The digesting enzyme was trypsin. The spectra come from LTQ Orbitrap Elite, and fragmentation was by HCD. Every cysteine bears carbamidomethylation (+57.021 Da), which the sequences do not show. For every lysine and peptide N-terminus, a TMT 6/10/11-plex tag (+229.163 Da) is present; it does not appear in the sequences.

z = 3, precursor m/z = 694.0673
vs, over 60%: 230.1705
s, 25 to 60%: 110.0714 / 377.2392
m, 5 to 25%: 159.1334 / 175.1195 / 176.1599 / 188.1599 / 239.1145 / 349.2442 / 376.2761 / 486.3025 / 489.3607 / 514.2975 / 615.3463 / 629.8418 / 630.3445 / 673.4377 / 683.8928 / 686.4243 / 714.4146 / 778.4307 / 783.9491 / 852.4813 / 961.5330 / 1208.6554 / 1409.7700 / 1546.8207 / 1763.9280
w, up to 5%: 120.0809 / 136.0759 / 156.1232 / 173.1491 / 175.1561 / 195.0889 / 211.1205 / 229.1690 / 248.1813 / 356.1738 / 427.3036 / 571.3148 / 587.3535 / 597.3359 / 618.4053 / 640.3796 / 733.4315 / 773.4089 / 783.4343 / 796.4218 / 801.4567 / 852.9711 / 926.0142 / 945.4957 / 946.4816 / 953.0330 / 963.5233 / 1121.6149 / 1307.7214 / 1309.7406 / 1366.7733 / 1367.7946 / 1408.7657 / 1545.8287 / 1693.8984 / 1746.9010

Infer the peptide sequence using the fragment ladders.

Converting the precursor at m/z 694.0673 (3+) to neutral mass gives 2079.180 Da.

Take water plus a proton (19.018) as the start and read the y series from the C-terminus:
y1 376.2761: +357.2583 = K(+229.16)
y2 489.3607: +113.0846 = L/I
y3 618.4053: +129.0446 = E
y4 778.4307: +160.0254 = C(+57.02)
y? 1366.7733: +588.3426 = residues not identified by this step
Last y ion to whole peptide (MH+): 713.41 = residues not identified by this step

Series: b; read from: N-terminus; start: a proton (1.007):
b1 377.2392: +376.2319 = F with the terminal +229.16
b2 514.2975: +137.0583 = H
b3 615.3463: +101.0488 = T
b4 714.4146: +99.0683 = V
b5 801.4567: +87.0421 = S
b7 945.4957: +144.0390 = perhaps G + S (order unknown)

Given the precursor mass, the b ion at 945.4957 and the y ion at 778.4307 break bonds that are 357.27 apart: K(+229.16)

The steps fix FHTVS(144.0390 Da)KCELK, where a mass stands for residues that they leave open. Leu and Ile weigh the same, so both are written L.

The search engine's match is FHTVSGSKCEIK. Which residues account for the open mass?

GS accounts for the 144.0390 gap (calc. 144.053).
Total: 2079.176 Da calculated, 2079.180 Da from the precursor.

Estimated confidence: high, 99%
Identified fragments:
* 230.1705 = intact tag
* 110.0714 = imm(H)
* 377.2392 = b1
* 376.2761 = y1
* 349.2442 = a1
* 514.2975 = b2
* 615.3463 = b3
* 783.9491 = y10^2
* 489.3607 = y2
* 486.3025 = a2
* 714.4146 = b4
* 778.4307 = y4
* 686.4243 = a4
* 852.4813 = y11^2
* 683.8928 = y8^2
* 1366.7733 = y8
* 733.4315 = y9^2
* 852.9711 = b11^2
* 618.4053 = y3
* 796.4218 = b10^2
* 801.4567 = b5
* 597.3359 = b3-H2O
* 120.0809 = imm(F)
* 587.3535 = a3
* 640.3796 = y7^2
* 783.4343 = b5-H2O
* 945.4957 = b7